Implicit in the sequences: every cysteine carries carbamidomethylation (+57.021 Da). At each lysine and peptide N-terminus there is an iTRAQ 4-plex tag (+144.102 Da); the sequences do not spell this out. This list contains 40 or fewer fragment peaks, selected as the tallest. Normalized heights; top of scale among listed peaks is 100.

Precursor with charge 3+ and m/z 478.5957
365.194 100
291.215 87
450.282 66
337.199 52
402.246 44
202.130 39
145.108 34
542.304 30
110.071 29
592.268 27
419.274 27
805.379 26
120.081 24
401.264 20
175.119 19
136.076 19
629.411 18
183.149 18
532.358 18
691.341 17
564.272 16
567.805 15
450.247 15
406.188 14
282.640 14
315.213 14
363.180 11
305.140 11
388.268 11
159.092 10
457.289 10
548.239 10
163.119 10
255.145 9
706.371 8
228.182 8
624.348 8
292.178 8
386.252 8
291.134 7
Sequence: CTWVNPLQK
Est. probability: 0.99
Lower-ranked matches: none
Elemental formula: C59[13C]6H104N16[15N]2O16S; Precursor mass error: -6.1 ppm; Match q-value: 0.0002; Organism: Mus musculus; Precursor neutral mass: 1432.765 Da
Ion assignments:
365.194 100 [n/a]
291.215 87 [y1]
450.282 66 [n/a]
337.199 52 [n/a]
402.246 44 [y2-NH3]
202.130 39 [n/a]
145.108 34 [tag ion]
542.304 30 [n/a]
110.071 29 [n/a]
592.268 27 [b3]
419.274 27 [y2]
805.379 26 [b5]
120.081 24 [n/a]
401.264 20 [y2-H2O]
175.119 19 [n/a]
136.076 19 [n/a]
629.411 18 [y4]
183.149 18 [n/a]
532.358 18 [y3]
691.341 17 [b4]
564.272 16 [a3]
567.805 15 [n/a]
450.247 15 [n/a]
406.188 14 [b2]
282.640 14 [n/a]
315.213 14 [y4++]
363.180 11 [n/a]
305.140 11 [b1]
388.268 11 [n/a]
159.092 10 [immonium W]
457.289 10 [n/a]
548.239 10 [n/a]
163.119 10 [n/a]
255.145 9 [n/a]
706.371 8 [n/a]
228.182 8 [n/a]
624.348 8 [n/a]
292.178 8 [n/a]
386.252 8 [n/a]
291.134 7 [n/a]

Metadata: Taxonomy: Mus musculus. Sample details: material: sperm; itraq mix: Cmtm4 knockout and wild type. For digestion, trypsin was used. Measured on Q Exactive.